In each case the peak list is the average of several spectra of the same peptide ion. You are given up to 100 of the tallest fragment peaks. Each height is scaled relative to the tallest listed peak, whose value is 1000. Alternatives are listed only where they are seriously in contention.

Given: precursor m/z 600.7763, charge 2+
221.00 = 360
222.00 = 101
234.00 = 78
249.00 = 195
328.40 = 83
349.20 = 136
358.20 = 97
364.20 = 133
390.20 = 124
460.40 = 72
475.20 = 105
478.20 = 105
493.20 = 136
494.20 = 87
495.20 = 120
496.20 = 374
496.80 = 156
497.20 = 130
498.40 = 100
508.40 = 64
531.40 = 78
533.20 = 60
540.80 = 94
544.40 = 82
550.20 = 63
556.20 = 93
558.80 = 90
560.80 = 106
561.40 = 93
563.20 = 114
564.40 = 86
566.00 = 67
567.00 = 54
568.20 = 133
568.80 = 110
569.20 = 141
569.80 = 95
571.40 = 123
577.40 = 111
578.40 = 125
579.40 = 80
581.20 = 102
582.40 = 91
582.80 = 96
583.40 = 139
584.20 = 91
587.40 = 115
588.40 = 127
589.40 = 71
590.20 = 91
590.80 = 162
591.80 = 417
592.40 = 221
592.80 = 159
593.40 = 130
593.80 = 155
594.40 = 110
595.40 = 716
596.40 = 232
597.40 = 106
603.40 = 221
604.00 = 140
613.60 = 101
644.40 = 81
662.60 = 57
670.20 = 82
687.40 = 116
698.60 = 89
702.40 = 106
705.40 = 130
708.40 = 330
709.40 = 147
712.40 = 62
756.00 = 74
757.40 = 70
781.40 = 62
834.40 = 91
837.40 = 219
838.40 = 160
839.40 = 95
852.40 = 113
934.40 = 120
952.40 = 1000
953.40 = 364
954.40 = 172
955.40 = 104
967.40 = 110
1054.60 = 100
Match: TFDEIVM(ox)DSK [confident]
Mods: oxidation on M7; Elemental formula: C51H81N11O20S; Intensity explained: 44%; Cleavages seen: 8 of 9
Annotated peaks:
221.00 a2
249.00 b2
349.20 y3
364.20 b3
475.20 b4-18
478.20 y4-18
493.20 b4
496.20 y4
550.20 y9^2
591.80 precursor-18^2
595.40 y5
596.40 y5 13C
705.40 b6
708.40 y6
709.40 y6 13C
834.40 b7-18
837.40 y7
852.40 b7
934.40 y8-18
952.40 y8
953.40 y8 13C
967.40 b8

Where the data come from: This one is from Danio rerio. Dissociation method: CID. MS2 resolution: low (0.5 m/z tolerance).